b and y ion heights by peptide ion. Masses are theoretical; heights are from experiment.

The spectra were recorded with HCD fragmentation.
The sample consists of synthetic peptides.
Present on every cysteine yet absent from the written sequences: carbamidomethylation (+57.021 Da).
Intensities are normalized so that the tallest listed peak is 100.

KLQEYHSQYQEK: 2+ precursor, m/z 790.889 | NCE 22
BEGIN PEAKS
276.155 10 y2
370.245 4 b3
404.214 5 y3
499.287 6 b4
567.277 4 y4
653.315 5 b10^2+
662.351 8 b5
670.299 14 y10^2+
717.836 32 b11^2+
726.841 38 y11^2+
782.368 100 y6
799.410 10 b6
919.427 13 y7
1014.500 5 b8
1082.490 8 y8
1177.564 8 b9
1211.533 8 y9
1305.622 7 b10
1339.591 5 y10
END PEAKS

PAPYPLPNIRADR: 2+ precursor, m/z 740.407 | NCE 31
BEGIN PEAKS
169.097 12 b2
175.119 41 y1
266.150 6 b3
429.213 6 b4
526.304 24 y9^2+
656.362 100 y11^2+
691.881 24 y12^2+
841.464 6 y7
1051.601 18 y9
1305.695 29 b12
END PEAKS

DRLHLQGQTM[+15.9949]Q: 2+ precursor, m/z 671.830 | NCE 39
BEGIN PEAKS
147.076 55 y1
272.135 35 b2
294.112 50 y2
318.185 8 b5^2+
382.214 39 b6^2+
385.219 17 b3
395.159 19 y3
410.725 37 b7^2+
474.754 37 b8^2+
522.278 100 b4
525.278 8 b9^2+
598.796 2 b10^2+
635.362 72 b5
763.421 62 b6
820.442 35 b7
948.501 36 b8
1049.549 7 b9
END PEAKS

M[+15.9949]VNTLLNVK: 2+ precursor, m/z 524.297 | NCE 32
BEGIN PEAKS
147.113 26 y1
246.181 20 y2
247.111 42 b2
360.224 50 y3
361.154 16 b3
462.202 6 b4
473.308 58 y4
575.286 3 b5
586.392 28 y5
687.440 35 y6
801.483 100 y7
900.551 14 y8
END PEAKS

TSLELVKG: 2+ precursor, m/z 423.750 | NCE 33
BEGIN PEAKS
189.087 43 b2
204.134 100 y2
302.171 5 b3
303.203 37 y3
416.287 30 y4
431.214 8 b4
545.329 48 y5
658.413 36 y6
745.445 22 y7
END PEAKS

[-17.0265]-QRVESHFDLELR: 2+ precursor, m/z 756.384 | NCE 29
BEGIN PEAKS
175.119 35 y1
268.140 28 b2
288.203 100 y2
360.675 1 b6^2+
367.209 4 b3
417.246 4 y3
434.209 1 b7^2+
465.246 4 y7^2+
491.723 15 b8^2+
496.251 22 b4
508.762 4 y8^2+
530.330 100 y4
548.265 7 b9^2+
573.283 3 y9^2+
583.283 5 b5
612.786 26 b10^2+
622.817 3 y10^2+
645.357 9 y5
669.328 15 b11^2+
720.342 7 b6
792.425 12 y6
867.411 6 b7
929.484 7 y7
982.438 77 b8
1016.516 15 y8
1095.522 3 b9
1145.559 5 y9
1224.564 44 b10
1244.627 14 y10
1337.648 11 b11
END PEAKS

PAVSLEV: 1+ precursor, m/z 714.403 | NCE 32
BEGIN PEAKS
169.097 100 b2
247.129 11 y2
268.166 76 b3
355.198 68 b4
360.213 4 y3
447.245 6 y4
468.282 22 b5
597.324 32 b6
END PEAKS

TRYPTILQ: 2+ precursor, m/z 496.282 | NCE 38
BEGIN PEAKS
147.076 100 y1
258.156 13 b2
260.160 24 y2
421.219 15 b3
619.320 59 b5
732.404 60 b6
845.488 18 b7
END PEAKS

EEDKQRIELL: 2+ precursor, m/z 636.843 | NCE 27
BEGIN PEAKS
132.102 17 y1
245.186 33 y2
259.092 14 b2
374.119 5 b3
374.229 7 y3
450.233 7 b7^2+
450.287 24 y7^2+
507.801 69 y8^2+
514.754 83 b8^2+
571.296 100 b9^2+
572.322 19 y9^2+
643.414 24 y5
771.472 50 y6
786.374 10 b6
899.567 12 y7
1014.594 26 y8
1028.501 31 b8
1141.585 7 b9
END PEAKS

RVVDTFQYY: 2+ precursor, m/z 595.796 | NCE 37
BEGIN PEAKS
182.081 44 y1
256.177 3 b2
345.145 25 y2
355.245 10 b3
470.272 82 b4
571.320 100 b5
718.388 69 b6
846.447 100 b7
1009.510 6 b8
END PEAKS

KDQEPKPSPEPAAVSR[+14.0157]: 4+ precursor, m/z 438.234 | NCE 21
BEGIN PEAKS
188.121 2 y3^2+
189.135 1 y1
223.640 2 y4^2+
276.167 10 y2
307.685 49 y6^2+
336.510 2 b9^3+
372.188 2 b3
375.235 15 y3
379.524 4 b10^3+
411.875 4 b11^3+
412.219 2 b7^2+
435.554 2 b12^3+
446.272 33 y4
455.735 19 b8^2+
459.233 2 b13^3+
501.230 7 b4
504.261 10 b9^2+
517.309 15 y5
521.267 1 b15^3+
568.783 100 b10^2+
598.283 1 b5
614.362 21 y6
617.309 1 b11^2+
652.828 16 b12^2+
688.346 7 b13^2+
726.378 1 b6
END PEAKS

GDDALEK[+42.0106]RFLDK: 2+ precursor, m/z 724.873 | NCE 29
BEGIN PEAKS
147.113 39 y1
173.056 7 b2
262.140 52 y2
288.083 31 b3
359.120 26 b4
375.224 5 y3
472.204 7 b5
545.816 14 y8^2+
581.335 81 y9^2+
638.848 100 y10^2+
651.820 6 b11^2+
678.393 18 y5
696.362 16 y11^2+
848.499 37 y6
927.453 6 b8
977.541 68 y7
1074.521 19 b9
1090.625 28 y8
1161.663 12 y9
1187.605 42 b10
1302.632 45 b11
END PEAKS